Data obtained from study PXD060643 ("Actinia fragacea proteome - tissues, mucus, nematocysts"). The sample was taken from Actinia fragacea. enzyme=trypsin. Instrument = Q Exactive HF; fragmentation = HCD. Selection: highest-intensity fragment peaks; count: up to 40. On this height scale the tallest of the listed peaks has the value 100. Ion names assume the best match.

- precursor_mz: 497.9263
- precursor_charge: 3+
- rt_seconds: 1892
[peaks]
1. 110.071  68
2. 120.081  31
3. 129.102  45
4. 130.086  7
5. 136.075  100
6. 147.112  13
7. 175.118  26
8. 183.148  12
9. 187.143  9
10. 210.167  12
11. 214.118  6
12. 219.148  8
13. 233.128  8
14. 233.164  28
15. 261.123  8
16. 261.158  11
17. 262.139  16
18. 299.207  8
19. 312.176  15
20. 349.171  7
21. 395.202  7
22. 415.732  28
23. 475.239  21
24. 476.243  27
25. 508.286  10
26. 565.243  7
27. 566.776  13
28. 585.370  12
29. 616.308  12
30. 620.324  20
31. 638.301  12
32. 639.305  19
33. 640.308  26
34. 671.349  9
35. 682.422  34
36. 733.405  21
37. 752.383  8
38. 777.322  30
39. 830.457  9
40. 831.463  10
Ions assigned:
* 147.112 = y_1
* 262.139 = y_2
* 565.243 = y_5
* 777.322 = y_7
* 566.776 = y_11^2+
* 616.308 = y_12^2+
* 261.158 = b_2
* 129.102 = y_1-18
* 130.086 = y_1-17
* 233.164 = a_2
* 214.118 = internal VGG
* 299.207 = internal GLK
* 120.081 = Imm-F
Likeliest peptide: IFVGGLKPDTSDDK 90%
Mods: none
Elemental formula: C66H106N16O23
Theoretical neutral mass: 1490.7617 Da
Precursor mass error: -3.1 ppm
Bond coverage: 6 of 13
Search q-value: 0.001
Protein match: Heterogeneous nuclear ribonucleoprotein D-like isoform X1 (LOC116293308, A0A6P8HNI8)
Residues: 120-133
Neutral mass: 1490.757 Da